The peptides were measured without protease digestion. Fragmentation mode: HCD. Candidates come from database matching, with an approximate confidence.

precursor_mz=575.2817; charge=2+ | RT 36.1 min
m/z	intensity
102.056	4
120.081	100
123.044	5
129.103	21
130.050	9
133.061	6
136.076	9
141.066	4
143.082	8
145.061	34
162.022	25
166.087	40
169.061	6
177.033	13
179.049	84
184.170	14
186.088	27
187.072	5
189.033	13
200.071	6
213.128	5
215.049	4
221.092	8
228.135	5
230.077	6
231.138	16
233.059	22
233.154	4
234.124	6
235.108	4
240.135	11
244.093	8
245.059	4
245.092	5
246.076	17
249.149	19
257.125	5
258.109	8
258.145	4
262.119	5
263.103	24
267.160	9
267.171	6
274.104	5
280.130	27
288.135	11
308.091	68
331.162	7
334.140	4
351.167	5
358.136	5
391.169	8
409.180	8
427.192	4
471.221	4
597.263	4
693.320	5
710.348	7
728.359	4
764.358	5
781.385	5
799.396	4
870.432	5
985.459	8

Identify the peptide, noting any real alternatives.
{"EKNENLAANF": 0.99}

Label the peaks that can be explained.
m/z 102.056: a1
m/z 120.081: Imm-F
m/z 166.087: y1
m/z 240.135: b2-H2O
m/z 257.125: int AAN
m/z 258.145: b2
m/z 262.119: y2-H2O
m/z 263.103: y2-NH3
m/z 280.130: y2
m/z 334.140: y3-NH3
m/z 351.167: y3
m/z 358.136: int NEN
m/z 471.221: int NENL
m/z 597.263: b5-H2O
m/z 710.348: b6-H2O
m/z 728.359: b6
m/z 781.385: b7-H2O
m/z 799.396: b7
m/z 870.432: b8

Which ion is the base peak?
It is Imm-F at m/z 120.081: the immonium ion of phenylalanine.

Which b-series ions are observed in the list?
b2, b6, b7 and b8.